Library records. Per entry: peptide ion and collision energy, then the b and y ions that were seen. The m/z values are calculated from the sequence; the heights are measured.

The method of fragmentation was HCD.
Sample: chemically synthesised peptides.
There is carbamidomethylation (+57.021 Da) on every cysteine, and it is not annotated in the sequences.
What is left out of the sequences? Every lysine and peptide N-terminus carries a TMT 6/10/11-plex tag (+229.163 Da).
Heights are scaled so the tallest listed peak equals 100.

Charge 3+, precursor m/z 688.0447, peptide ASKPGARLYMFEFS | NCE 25
[
1. 106.050 7.69 "y1"
2. 253.118 69.25 "y2"
3. 301.207 3.85 "b1"
4. 373.252 23.08 "b3++"
5. 382.161 3.85 "y3"
6. 563.858 3.85 "b7++"
7. 701.932 3.85 "b9++"
8. 767.452 15.39 "b10++"
9. 840.987 23.08 "b11++"
10. 905.508 100.00 "b12++"
11. 979.042 11.54 "b13++"
]

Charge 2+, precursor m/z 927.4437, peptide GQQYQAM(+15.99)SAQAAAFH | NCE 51
[
1. 156.077 100.00 "y1"
2. 287.192 18.01 "b1"
3. 303.145 10.00 "y2"
4. 374.182 2.00 "y3"
5. 415.250 35.01 "b2"
6. 543.309 56.98 "b3"
7. 706.372 22.00 "b4"
8. 834.431 18.01 "b5"
9. 905.468 7.00 "b6"
]

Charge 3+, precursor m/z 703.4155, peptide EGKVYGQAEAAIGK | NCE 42
[
1. 359.213 23.00 "b1"
2. 376.276 34.01 "y1"
3. 387.250 20.00 "b3++"
4. 416.234 6.00 "b2"
5. 433.297 100.00 "y2"
6. 436.784 20.00 "b4++"
7. 518.316 29.00 "b5++"
8. 546.381 50.98 "y3"
9. 546.826 23.00 "b6++"
10. 610.856 75.98 "b7++"
11. 617.418 38.99 "y4"
12. 646.374 37.99 "b8++"
13. 688.456 32.01 "y5"
14. 710.895 72.02 "b9++"
15. 746.414 37.01 "b10++"
16. 773.492 13.00 "b3"
17. 781.933 15.00 "b11++"
18. 817.498 16.00 "y6"
19. 872.561 9.00 "b4"
20. 875.517 3.00 "y13++"
21. 888.535 13.00 "y7"
22. 1016.594 2.00 "y8"
23. 1035.624 5.00 "b5"
24. 1073.615 5.00 "y9"
25. 1092.645 4.00 "b6"
26. 1220.704 4.00 "b7"
27. 1236.679 8.00 "y10"
]

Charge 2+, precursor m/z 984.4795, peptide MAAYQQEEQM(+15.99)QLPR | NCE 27
[
1. 175.119 12.00 "y1"
2. 272.172 83.01 "y2"
3. 361.211 100.00 "b1"
4. 385.256 24.00 "y3"
5. 432.248 81.98 "b2"
6. 503.285 93.02 "b3"
7. 513.314 15.00 "y4"
8. 660.350 8.00 "y5"
9. 666.348 58.01 "b4"
10. 788.408 20.00 "y6"
11. 794.407 37.99 "b5"
12. 917.451 29.00 "y7"
13. 922.465 28.00 "b6"
14. 1046.494 13.00 "y8"
15. 1051.508 24.00 "b7"
16. 1174.552 12.00 "y9"
17. 1180.551 21.00 "b8"
18. 1302.611 11.00 "y10"
19. 1465.674 13.00 "y11"
20. 1536.711 8.00 "y12"
21. 1583.703 4.00 "b11"
22. 1607.748 7.00 "y13"
23. 1696.787 4.00 "b12"
]

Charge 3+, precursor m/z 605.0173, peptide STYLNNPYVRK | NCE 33
[
1. 266.692 6.41 "y2++"
2. 316.226 16.66 "y3++"
3. 317.202 48.71 "b1"
4. 376.276 94.87 "y1"
5. 418.250 34.62 "b2"
6. 446.284 79.49 "y5++"
7. 503.306 26.93 "y6++"
8. 532.377 7.69 "y2"
9. 560.327 25.63 "y7++"
10. 581.313 100.00 "b3"
11. 616.869 30.76 "y8++"
12. 631.445 8.97 "y3"
13. 694.397 66.65 "b4"
14. 698.401 56.40 "y9++"
15. 719.388 34.62 "b10++"
16. 748.925 70.51 "y10++"
17. 808.440 75.63 "b5"
18. 922.483 83.35 "b6"
19. 1005.604 8.97 "y6"
]